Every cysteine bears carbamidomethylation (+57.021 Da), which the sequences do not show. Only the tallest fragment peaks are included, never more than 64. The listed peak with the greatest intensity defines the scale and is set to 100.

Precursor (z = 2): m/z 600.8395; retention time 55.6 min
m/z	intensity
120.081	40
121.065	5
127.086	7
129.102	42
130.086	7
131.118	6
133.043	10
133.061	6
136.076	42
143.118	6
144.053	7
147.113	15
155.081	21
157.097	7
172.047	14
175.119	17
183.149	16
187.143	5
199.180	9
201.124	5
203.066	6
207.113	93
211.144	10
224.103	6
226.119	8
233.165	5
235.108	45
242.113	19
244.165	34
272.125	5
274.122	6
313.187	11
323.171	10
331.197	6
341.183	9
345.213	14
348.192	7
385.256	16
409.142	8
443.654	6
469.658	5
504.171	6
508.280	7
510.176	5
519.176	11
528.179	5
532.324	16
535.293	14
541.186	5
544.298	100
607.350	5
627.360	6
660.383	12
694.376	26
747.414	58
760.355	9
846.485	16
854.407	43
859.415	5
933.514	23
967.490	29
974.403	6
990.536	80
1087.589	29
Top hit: IPGSVSQFPLR
P(correct): 0.99
Other candidates: nothing close
Formula: C55H89N15O15
Error: -1.5 ppm
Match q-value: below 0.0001
Species: Dicentrarchus labrax
Observed mass: 1199.664 Da
Fragment assignments: 120.081: imm(F), 175.119: y1+, 183.149: a2+, 211.144: b2+, 224.103: internal PGS-H2O, 242.113: internal PGS, 341.183: internal PGSV, 385.256: y3+, 532.324: y4+, 535.293: y10-H2O++, 544.298: y10++, 660.383: y5+, 747.414: y6+, 846.485: y7+, 933.514: y8+, 990.536: y9+, 1087.589: y10+
Likely interfering peptide: SFLCSVYTPK, 2+, precursor 601.30. Ions: 147.113: y1+, 235.108: b2+, 244.165: y2+, 345.213: y3+, 348.192: b3+, 508.280: y4+, 694.376: y6+, 854.407: y7+, 967.490: y8+

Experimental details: Derived from Dicentrarchus labrax. The proteins had been digested by trypsin. Data acquired on Orbitrap Exploris 480.